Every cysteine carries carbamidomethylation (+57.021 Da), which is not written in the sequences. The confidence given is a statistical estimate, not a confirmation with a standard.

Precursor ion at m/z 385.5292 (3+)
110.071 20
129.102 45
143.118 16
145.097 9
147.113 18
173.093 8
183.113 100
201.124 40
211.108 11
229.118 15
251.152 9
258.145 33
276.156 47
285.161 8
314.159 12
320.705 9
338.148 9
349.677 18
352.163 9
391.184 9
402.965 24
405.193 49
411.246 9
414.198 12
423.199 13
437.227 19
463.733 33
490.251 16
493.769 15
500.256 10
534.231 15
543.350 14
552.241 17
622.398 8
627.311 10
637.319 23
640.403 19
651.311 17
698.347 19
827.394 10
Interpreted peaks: 147.11 [y1], 276.16 [y2], 391.18 [y3], 490.25 [y4], 627.31 [y5], 314.16 [y5^2], 698.35 [y6], 349.68 [y6^2], 827.39 [y7], 414.20 [y7^2], 463.73 [y8^2], 229.12 [b2], 129.10 [y1-18], 258.15 [y2-18], 405.19 [y7-18^2], 211.11 [b2-18], 201.12 [a2], 338.15 [int EAH], 352.16 [int HVD], 423.20 [int AHVD], 110.07 [imm(H)]
Sequences that fit:
#1 EVVEAHVDQ(+0.98)K - 0.99
Mods: deamidation on Q9
Theoretical neutral mass: 1153.5615 Da
Error: +3.7 ppm
Explained intensity: 56%
From protein: Glutamine amidotransferase-like class 1 domain-containing protein 3, mitochondrial (GATD3, P0DPI2)
Location: 224-233
Protein's organism: Homo sapiens
Observed mass: 1153.566 Da
Order not shown by the fragments: E1-V2

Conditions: Source species: Homo sapiens. Recorded for this sample: clinical group: histologically normal; time: adult; material: kidney; extract: basic reversed-phase peptide fractionation; method: basic reversed-phase fractionation, LTQ Orbitrap Velos; fraction: 13. Cleaved with trypsin. Fragmentation used: HCD.